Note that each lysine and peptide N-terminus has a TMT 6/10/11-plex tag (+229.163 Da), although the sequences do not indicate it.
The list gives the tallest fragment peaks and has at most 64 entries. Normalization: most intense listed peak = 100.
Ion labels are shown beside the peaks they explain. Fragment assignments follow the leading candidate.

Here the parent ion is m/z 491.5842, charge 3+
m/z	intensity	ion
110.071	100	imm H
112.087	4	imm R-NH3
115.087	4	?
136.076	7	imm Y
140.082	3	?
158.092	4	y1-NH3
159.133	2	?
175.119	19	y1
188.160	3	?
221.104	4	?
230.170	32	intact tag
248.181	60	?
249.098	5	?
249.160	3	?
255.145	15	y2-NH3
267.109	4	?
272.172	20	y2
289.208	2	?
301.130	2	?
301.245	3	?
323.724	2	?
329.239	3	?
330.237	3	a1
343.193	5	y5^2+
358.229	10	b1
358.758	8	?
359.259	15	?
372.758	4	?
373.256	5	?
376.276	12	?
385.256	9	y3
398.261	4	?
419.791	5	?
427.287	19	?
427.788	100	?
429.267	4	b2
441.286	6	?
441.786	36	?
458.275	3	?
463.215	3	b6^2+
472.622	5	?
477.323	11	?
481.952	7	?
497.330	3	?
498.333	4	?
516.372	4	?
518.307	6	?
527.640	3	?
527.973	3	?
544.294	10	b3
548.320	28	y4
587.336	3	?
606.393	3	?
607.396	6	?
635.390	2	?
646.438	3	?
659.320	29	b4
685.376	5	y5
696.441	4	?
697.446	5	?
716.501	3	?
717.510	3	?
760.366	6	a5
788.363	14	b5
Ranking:
1. QADDEHYIPR, 99%
Calculated monoisotopic mass: 1471.7258 Da
Share of listed intensity explained: 45%
Backbone bonds with an ion: 9 of 9
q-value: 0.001
Measured neutral mass: 1471.731 Da
Termini: one end was not made by the enzyme
Residues whose order the peaks leave open: none

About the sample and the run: organism=Homo sapiens. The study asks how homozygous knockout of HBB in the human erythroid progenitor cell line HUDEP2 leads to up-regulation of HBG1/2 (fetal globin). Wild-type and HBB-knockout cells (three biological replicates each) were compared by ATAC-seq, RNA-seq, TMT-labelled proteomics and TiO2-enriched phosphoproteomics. The sample: strain: HUDEP2; material: cells; mixed conditions: wild type and HBB knockout. Protease used: trypsin. Measured on LTQ Orbitrap (HCD).